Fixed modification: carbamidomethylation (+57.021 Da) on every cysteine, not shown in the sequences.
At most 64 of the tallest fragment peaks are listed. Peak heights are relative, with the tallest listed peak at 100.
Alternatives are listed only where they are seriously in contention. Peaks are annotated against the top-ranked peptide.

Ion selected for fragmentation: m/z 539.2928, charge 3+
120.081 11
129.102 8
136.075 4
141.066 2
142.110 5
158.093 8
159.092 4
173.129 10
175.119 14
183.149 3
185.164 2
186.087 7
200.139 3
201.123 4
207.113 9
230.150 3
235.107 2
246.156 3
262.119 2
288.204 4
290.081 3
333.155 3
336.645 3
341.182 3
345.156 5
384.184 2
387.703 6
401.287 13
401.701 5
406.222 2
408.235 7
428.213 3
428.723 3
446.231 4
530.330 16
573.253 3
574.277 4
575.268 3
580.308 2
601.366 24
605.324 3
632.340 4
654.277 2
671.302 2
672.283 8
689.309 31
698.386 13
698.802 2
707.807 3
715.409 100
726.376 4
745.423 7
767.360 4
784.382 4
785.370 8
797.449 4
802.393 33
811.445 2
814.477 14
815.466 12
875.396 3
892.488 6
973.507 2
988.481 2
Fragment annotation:
y(1): 175.12
y(2): 288.20
y(3): 401.29
y(4): 530.33
y(5): 601.37
y(6): 715.41
y(7): 814.48
b(2): 230.15
b(5): 575.27
b(6): 689.31
b(6)²⁺: 345.16
b(7): 802.39
b(7)²⁺: 401.70
y(1)-NH3: 158.09
y(6)-NH3: 698.39
y(7)-NH3: 797.45
b(4)-H2O: 428.21
b(6)-H2O: 671.30
b(6)-NH3: 672.28
b(6)-NH3²⁺: 336.65
b(7)-H2O: 784.38
b(7)-NH3: 785.37
internal NA: 186.09
Ranked matches:
1) TKDTENLVNAELLR (prob. 0.98)
Molecular formula: C68H118N20O25
Calculated monoisotopic mass: 1614.8577 Da
Mass error: -0.7 ppm
Bonds covered: 10 of 13
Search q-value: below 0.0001
Precursor neutral mass: 1614.857 Da
Residues whose order the peaks leave open: T1-K2, D3-E5

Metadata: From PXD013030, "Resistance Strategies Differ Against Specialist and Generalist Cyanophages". Experimental condition: organism: Synechococcus; treatment: cyanophage infection. Digest: trypsin. The instrument in this experiment was Q Exactive; ions were fragmented by HCD.